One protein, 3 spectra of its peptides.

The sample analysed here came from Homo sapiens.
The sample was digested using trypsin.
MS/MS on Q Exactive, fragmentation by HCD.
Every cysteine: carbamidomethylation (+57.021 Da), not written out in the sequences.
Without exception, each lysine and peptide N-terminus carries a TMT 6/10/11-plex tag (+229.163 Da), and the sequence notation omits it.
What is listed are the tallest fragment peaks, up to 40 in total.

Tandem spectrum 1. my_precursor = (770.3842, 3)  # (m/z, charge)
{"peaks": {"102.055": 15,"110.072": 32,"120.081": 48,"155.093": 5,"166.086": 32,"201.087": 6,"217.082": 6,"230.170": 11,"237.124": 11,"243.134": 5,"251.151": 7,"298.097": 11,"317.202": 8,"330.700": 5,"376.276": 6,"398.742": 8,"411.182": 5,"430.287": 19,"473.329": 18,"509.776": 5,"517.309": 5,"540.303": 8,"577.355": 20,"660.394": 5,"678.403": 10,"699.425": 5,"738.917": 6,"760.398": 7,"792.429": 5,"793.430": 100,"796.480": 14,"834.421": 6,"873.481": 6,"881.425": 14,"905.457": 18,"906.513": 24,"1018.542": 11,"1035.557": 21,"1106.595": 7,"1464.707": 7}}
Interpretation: SLFTDLEAENDVLHCVAF (near certain, 99%)
Peak assignments: immonium E = 102.055, immonium H = 110.072, immonium F = 120.081, y1 = 166.086, int(EA) = 201.087, int(TD) = 217.082, whole tag = 230.170, y2 = 237.124, int(LE) = 243.134, int(LH) = 251.151, int(HC) = 298.097, b1 = 317.202, int(LHC) = 411.182, b2 = 430.287, b3 = 577.355, b4-H2O = 660.394, b4 = 678.403, b5 = 793.430, b6 = 906.513, b7 = 1035.557, b8 = 1106.595, b11 = 1464.707

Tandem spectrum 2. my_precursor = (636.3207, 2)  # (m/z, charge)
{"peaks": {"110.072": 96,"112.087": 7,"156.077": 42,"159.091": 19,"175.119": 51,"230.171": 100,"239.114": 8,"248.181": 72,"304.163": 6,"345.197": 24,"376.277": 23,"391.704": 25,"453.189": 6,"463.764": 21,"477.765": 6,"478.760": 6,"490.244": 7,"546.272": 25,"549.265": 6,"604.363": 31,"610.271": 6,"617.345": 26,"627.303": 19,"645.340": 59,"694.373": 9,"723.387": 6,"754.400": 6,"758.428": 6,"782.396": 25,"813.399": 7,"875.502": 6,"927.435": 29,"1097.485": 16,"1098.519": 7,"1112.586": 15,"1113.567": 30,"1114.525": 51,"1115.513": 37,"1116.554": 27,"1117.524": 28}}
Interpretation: DNSVHWER (near certain, 99%)
Peak assignments: immonium H = 110.072, immonium R-NH3 = 112.087, immonium W = 159.091, y1 = 175.119, whole tag = 230.171, y2 = 304.163, b1 = 345.197, b5²⁺ = 391.704, int(HWE) = 453.189, y3 = 490.244, b3 = 546.272, b7²⁺ = 549.265, y4-NH3 = 610.271, a4 = 617.345, y4 = 627.303, b4 = 645.340, a5 = 754.400, b5 = 782.396, y6 = 813.399, y7 = 927.435

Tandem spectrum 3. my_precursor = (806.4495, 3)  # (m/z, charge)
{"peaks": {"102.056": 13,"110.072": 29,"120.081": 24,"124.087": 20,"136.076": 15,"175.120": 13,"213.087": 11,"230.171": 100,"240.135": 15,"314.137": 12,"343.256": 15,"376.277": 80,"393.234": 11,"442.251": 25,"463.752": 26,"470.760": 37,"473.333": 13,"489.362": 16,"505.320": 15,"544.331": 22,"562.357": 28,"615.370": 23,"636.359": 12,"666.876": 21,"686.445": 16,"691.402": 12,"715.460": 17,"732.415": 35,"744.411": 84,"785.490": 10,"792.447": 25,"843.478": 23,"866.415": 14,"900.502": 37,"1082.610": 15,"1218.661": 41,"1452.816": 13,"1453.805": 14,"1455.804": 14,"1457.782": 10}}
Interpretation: SAGVAEVGVTVPDTITEWK (near certain, 99%)
Peak assignments: immonium E = 102.056, whole tag = 230.171, int(PDT) = 314.137, y1 = 376.277, b4 = 544.331, y2 = 562.357, b5 = 615.370, y3 = 691.402, b6 = 744.411, y4 = 792.447, b7 = 843.478, b8 = 900.502, b10-H2O = 1082.610, y8 = 1218.661

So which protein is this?
Alpha-2-macroglobulin (A2M, P01023).

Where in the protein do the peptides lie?
SLFTDLEAENDVLHCVAF (72-89), SAGVAEVGVTVPDTITEWK (748-766), DNSVHWER (1178-1185).

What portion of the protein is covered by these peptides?
The peptides include 45 of the 1474 residues of the protein (3%).